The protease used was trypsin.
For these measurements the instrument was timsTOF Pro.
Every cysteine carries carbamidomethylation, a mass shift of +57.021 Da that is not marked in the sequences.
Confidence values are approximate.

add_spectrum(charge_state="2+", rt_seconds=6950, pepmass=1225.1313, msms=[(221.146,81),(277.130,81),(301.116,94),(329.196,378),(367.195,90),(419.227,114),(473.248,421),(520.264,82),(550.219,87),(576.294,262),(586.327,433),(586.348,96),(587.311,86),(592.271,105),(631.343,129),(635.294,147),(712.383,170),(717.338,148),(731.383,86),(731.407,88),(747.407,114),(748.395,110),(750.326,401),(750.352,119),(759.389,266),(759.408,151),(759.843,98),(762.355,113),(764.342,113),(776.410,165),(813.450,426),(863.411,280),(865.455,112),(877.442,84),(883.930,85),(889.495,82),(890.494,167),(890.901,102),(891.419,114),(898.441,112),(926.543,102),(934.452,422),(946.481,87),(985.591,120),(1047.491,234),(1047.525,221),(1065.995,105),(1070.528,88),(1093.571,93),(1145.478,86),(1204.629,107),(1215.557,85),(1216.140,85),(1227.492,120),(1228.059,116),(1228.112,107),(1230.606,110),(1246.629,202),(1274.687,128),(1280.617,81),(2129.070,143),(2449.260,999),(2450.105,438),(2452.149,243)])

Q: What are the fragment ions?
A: y3 (329.20), y5 (473.25), y6 (586.33), y8 (813.45), y9 (926.54), y13 (1274.69), b4 (419.23), b6 (635.29), b7 (750.33), b8 (863.41), b9 (934.45), b10 (1047.53), precursor-18^2 (1216.14)

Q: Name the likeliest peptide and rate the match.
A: {"TAVFESDIALKAGYGINILGSGPR": "high, 90%"}